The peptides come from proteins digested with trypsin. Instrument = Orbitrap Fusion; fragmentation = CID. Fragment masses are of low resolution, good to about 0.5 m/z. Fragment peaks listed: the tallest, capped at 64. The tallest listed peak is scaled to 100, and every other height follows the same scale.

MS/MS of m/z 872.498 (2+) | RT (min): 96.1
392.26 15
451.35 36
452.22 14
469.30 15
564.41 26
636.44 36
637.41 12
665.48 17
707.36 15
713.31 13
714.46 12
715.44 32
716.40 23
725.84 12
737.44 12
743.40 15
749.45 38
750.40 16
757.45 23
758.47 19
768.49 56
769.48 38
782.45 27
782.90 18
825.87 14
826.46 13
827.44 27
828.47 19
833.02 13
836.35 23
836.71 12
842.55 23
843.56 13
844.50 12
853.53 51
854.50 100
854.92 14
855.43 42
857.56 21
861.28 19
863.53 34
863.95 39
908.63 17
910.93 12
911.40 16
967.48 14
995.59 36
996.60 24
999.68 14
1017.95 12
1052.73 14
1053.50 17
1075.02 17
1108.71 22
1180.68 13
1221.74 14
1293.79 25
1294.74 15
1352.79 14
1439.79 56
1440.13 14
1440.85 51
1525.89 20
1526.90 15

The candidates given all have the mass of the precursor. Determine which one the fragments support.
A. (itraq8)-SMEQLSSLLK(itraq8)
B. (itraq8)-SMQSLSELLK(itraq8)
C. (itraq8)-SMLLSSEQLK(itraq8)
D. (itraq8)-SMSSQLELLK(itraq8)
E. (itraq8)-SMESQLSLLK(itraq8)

C - (itraq8)-SMLLSSEQLK(itraq8). Matched ions (b and y): 7 for A, 7 for B, 14 for C, 8 for D and 7 for E.

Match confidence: very high
Labelled peaks: 451.35 y1; 564.41 y2; 908.63 y5; 995.59 y6; 1108.71 y7; 1221.74 y8; 1352.79 y9; 392.26 b1; 636.44 b3; 749.45 b4; 1052.73 b7; 1180.68 b8; 1293.79 b9; 863.95 prec-H2O++; 452.22 y1 isotope; 637.41 b3 isotope; 750.40 b4 isotope; 996.60 y6 isotope; 1294.74 b9 isotope